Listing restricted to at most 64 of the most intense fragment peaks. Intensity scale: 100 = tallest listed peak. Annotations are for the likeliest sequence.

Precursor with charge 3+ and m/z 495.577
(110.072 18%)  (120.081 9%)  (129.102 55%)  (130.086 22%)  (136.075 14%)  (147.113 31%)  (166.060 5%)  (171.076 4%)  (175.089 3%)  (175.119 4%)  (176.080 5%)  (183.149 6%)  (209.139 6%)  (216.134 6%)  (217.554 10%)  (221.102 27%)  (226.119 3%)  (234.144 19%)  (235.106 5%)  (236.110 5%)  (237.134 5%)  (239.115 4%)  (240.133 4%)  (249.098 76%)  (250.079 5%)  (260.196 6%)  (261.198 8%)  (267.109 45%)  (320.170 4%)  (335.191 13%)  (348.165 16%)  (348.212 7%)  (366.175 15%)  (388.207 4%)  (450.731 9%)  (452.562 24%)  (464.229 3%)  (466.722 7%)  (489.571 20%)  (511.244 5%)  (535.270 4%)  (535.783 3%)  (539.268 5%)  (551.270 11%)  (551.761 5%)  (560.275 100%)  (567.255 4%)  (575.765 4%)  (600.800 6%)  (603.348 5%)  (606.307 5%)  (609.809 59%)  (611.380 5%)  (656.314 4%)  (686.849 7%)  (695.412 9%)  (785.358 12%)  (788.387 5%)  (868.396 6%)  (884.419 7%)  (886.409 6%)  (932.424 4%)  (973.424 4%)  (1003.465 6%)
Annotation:
560.275 → y10(2+)
249.098 → b2-H2O
609.809 → y11(2+)
129.102 → y1-H2O
267.109 → b2
147.113 → y1
452.562 → y12(3+)
130.086 → y1-NH3
489.571 → precursor-H2O(3+)
234.144 → y2
110.072 → imm H
348.165 → b3-H2O
366.175 → b3
335.191 → y3
551.270 → y10-H2O(2+)
466.722 → b8-H2O(2+)
1003.465 → b9-H2O
216.134 → y2-H2O
209.139 → int. HV-CO
600.800 → y11-H2O(2+)
606.307 → y6
511.244 → b9(2+)
551.761 → y10-NH3(2+)
237.134 → int. HV
656.314 → int. PREMAA
239.115 → a2
575.765 → b10(2+)
535.270 → y5
567.255 → b10-NH3(2+)
464.229 → y4
Peptide matches: {"EHVPREMAAETSK": "99%"}
PTMs: none | Formula: C61H101N19O22S | Matched intensity: 73% | Cleavages seen: 9 of 12 | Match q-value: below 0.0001 | Taxon: Mus musculus | Stretches of unproven order: P4-M7

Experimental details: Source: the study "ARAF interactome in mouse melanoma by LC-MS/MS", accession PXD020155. The sample was obtained from Mus musculus. Recorded for this sample: strain: NRAS-mutated mouse melanoma cells; material: cultured melanoma cells; medium: HAM F-12 with 10% fetal bovine serum; extract: anti-ARAF immunoprecipitation, on-bead tryptic digest. Protein digestion was performed with trypsin. Spectra were acquired by HCD fragmentation; the instrument was Q Exactive HF-X.